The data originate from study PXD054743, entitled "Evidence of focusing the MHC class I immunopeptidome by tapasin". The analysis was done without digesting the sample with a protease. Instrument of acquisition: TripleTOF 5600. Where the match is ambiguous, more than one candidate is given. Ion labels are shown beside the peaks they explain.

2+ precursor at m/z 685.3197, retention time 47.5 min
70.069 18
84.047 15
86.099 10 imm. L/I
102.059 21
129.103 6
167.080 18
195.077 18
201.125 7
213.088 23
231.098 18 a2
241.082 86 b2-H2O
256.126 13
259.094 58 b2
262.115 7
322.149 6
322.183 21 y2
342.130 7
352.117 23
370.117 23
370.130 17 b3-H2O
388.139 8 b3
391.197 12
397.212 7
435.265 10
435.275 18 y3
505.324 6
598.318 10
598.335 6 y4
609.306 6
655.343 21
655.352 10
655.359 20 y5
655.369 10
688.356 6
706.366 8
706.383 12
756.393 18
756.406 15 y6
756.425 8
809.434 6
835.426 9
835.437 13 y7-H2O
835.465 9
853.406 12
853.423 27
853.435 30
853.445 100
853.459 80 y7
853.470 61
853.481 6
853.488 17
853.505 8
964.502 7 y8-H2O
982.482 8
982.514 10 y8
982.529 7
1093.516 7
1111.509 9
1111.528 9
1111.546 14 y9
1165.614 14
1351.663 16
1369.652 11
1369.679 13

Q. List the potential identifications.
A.
1) EEEEPTGYIRF, almost certain, 99%

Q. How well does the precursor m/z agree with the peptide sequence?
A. theoretical_mz=685.3172; error=+3.7 ppm.

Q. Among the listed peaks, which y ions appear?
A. y2, y3, y4, y5, y6, y7, y8 and y9.